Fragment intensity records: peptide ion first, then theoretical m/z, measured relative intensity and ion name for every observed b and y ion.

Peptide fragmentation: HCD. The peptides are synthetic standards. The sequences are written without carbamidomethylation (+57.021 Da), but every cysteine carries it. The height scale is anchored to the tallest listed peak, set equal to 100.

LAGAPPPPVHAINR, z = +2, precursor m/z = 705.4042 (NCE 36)
175.119 6 y1
185.128 18 b2
242.150 60 b3
289.162 2 y2
313.187 6 b4
402.246 2 y3
403.735 19 y7(2+)
410.240 2 b5
452.262 100 y8(2+)
473.283 7 y4
500.788 68 y9(2+)
549.314 40 y10(2+)
610.342 12 y5
709.410 4 y6
806.463 28 y7
903.516 74 y8
1000.569 58 y9
1097.621 73 y10
1225.680 5 y12

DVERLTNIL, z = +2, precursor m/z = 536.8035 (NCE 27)
132.102 37 y1
215.103 11 b2
245.186 15 y2
307.169 1 b5(2+)
344.145 1 b3
357.693 2 b6(2+)
359.229 2 y3
414.714 18 b7(2+)
460.277 1 y4
471.256 15 b8(2+)
500.246 3 b4
573.361 1 y5
613.330 6 b5
714.378 14 b6
729.462 2 y6
828.421 100 b7
858.504 10 y7
941.505 36 b8

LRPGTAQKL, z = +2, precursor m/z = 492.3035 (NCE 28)
132.102 2 y1
260.197 27 y2
270.192 32 b2
298.679 2 b6(2+)
357.711 2 y7(2+)
362.709 5 b7(2+)
388.255 2 y3
424.267 1 b4
426.756 8 b8(2+)
435.761 35 y8(2+)
459.293 1 y4
525.314 8 b5
560.340 1 y5
596.352 33 b6
617.362 1 y6
714.414 25 y7
724.410 100 b7
852.505 6 b8
870.516 2 y8

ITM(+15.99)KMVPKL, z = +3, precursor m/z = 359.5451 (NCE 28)
132.102 27 y1
260.197 33 y2
357.250 100 y3
431.748 8 y7(2+)
456.318 19 y4
473.267 10 b8(2+)
482.272 47 y8(2+)
587.359 13 y5
621.310 7 b5
715.453 30 y6

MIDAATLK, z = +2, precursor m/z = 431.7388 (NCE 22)
147.113 2 y1
245.132 30 b2
260.197 2 y2
309.676 1 y6(2+)
360.159 4 b3
361.245 2 y3
366.219 3 y7(2+)
502.233 1 b5
503.319 8 y5
603.281 1 b6
618.346 100 y6
731.430 27 y7

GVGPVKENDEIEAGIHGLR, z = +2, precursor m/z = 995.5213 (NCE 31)
175.119 44 y1
311.171 11 b4
345.224 40 y3
410.240 40 b5
482.283 54 y4
483.280 16 y9(2+)
652.389 42 y6
667.377 26 b7
723.426 75 y7
781.420 13 b8
790.905 80 y14(2+)
852.469 55 y8
888.966 52 y16(2+)
896.447 16 b9
917.476 100 y17(2+)
965.553 43 y9
1094.595 63 y10
1209.622 29 y11
1323.665 81 y12
1452.708 79 y13
1580.803 18 y14

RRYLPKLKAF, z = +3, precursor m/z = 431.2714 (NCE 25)
157.108 2 b2(2+)
166.086 49 y1
237.123 27 y2
238.640 3 b3(2+)
295.182 4 b4(2+)
313.210 1 b2
343.708 1 b5(2+)
352.229 3 y6(2+)
365.218 4 y3
407.756 11 b6(2+)
408.771 1 y7(2+)
464.298 15 b7(2+)
478.302 2 y4
528.345 100 b8(2+)
563.864 54 b9(2+)
589.357 1 b4
606.397 1 y5
703.450 3 y6
814.505 1 b6
927.589 1 b7